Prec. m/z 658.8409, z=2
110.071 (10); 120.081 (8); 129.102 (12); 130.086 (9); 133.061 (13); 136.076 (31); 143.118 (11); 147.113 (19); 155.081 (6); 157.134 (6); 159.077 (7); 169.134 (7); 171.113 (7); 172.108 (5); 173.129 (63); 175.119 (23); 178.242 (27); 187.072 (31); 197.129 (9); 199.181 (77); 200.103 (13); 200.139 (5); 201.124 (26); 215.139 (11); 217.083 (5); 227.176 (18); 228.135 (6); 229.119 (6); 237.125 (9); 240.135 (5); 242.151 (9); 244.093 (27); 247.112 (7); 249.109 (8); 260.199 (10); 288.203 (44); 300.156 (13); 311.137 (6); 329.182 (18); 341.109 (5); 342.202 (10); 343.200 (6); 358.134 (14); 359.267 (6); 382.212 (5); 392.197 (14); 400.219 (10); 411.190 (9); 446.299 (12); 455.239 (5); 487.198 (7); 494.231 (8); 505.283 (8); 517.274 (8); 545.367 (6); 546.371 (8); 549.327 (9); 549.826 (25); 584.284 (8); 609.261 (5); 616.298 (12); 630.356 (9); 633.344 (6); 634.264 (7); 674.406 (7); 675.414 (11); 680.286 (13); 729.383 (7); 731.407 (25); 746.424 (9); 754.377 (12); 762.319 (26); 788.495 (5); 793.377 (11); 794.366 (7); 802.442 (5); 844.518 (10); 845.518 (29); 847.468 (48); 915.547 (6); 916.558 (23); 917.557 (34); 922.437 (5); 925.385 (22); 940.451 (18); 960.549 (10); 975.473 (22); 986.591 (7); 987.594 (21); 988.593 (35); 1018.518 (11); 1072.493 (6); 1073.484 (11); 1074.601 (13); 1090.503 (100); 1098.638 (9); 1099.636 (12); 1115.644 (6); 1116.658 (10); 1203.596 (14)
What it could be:
1) IIDEDTLNDLR, probability 0.99
Mods: none
Calculated mass: 1315.6620 Da
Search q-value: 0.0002
Organism: Moorella thermoacetica
Observed mass: 1315.667 Da
Stretches of unproven order: E4-D5, N8-D9
Ions assigned:
ion	m/z
y1	175.12
a2	199.18
b2	227.18
y2	288.20
internal-TLN	329.18
b3	342.20
y4	517.27
y5	630.36
y6	731.41
y8	975.47
y9-H2O	1072.49
y9-NH3	1073.48
y9	1090.50
y10	1203.60

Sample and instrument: Taxon: Moorella thermoacetica ATCC 39073. The protein sample was treated with trypsin for digestion. Note that the data were acquired on Orbitrap Fusion Lumos with HCD fragmentation.